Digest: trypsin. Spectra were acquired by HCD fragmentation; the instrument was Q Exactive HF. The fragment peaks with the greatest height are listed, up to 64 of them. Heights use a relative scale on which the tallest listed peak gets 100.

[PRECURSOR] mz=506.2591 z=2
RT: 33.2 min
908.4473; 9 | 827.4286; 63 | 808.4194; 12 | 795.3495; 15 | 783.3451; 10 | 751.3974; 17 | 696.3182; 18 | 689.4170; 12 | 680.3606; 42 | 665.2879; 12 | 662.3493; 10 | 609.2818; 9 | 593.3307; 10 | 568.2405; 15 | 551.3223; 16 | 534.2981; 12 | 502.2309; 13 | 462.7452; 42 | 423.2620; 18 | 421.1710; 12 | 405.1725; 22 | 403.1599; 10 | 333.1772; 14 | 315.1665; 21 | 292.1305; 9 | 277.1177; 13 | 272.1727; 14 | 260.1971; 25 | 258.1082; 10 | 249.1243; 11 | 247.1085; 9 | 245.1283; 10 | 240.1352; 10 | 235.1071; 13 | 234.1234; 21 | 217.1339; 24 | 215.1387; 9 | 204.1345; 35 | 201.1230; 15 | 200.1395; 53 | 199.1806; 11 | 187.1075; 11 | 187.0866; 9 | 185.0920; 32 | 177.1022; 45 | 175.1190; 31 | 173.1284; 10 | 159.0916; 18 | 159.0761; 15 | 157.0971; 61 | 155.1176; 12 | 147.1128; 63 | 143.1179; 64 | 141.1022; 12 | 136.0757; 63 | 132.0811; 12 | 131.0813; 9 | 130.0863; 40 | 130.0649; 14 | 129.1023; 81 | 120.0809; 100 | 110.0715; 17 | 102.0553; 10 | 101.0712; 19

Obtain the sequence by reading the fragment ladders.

The neutral mass of the precursor (m/z 506.2591, 2+) is 1010.504 Da.

y ladder, read from the C-terminal end, beginning with water plus a proton (19.018):
y1 147.1128: +128.0950 = K
y2 260.1971: +113.0843 = L/I
y3 423.2620: +163.0649 = Y
y4 551.3223: +128.0603 = Q
y5 680.3606: +129.0383 = E
y6 827.4286: +147.0680 = F
The last y ion falls 184.08 short of MH+, which corresponds to a mass that would fit P + S

So far the sequence reads [184.08]FEQYLK, with masses in place of the unread parts. I and L are not distinguished.

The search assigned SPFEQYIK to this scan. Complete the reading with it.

184.08 Da is SP, whose residues add up to 184.085.
Whole peptide: calculated 1010.507 Da, measured 1010.504.

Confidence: 99%
What each peak is:
  101.0712 imm. Q
  102.0553 imm. E
  120.0809 imm. F
  129.1023 y1-18
  130.0863 y1-17
  136.0757 imm. Y
  147.1128 y1
  157.0971 a2
  185.0920 b2
  260.1971 y2
  403.1599 internal-EQY-18
  421.1710 internal-EQY
  423.2620 y3
  462.7452 y7^2
  502.2309 internal-PFEQ
  534.2981 y4-17
  551.3223 y4
  568.2405 internal-FEQY
  662.3493 y5-18
  680.3606 y5
  827.4286 y6